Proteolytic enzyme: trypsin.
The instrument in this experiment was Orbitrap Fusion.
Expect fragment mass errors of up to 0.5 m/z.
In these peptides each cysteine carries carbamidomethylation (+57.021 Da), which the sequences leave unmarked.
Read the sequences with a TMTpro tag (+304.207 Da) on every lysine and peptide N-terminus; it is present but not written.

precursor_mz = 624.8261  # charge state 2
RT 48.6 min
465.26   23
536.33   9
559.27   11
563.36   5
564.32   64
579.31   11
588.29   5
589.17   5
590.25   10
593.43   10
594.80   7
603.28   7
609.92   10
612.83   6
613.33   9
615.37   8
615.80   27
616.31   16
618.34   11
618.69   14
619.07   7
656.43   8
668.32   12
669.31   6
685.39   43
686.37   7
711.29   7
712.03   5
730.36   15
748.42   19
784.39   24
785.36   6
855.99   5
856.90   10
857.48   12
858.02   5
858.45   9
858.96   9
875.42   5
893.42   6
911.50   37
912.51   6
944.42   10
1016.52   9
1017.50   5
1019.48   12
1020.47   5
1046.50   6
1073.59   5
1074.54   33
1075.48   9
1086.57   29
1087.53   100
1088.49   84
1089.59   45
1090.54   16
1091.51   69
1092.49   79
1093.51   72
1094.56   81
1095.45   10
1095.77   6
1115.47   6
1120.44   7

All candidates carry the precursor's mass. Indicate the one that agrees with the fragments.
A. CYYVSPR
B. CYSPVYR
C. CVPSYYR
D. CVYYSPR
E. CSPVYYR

Answer C: CVPSYYR. Matching the b and y ions to the spectrum gives 3 for A, 4 for B, 8 for C, 5 for D and 5 for E.

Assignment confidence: almost certain
Marked peaks:
ion	m/z
b1	465.26
a2	536.33
b2	564.32
y4	588.29
precursor-H2O++	615.80
y5-NH3	668.32
y5-NH3 isotope	669.31
y5	685.39
y5 isotope	686.37
b4-H2O	730.36
b4	748.42
y6	784.39
y6 isotope	785.36
b5-H2O	893.42
b5	911.50
b5 isotope	912.51
a6	1046.50
b6	1074.54
b6 isotope	1075.48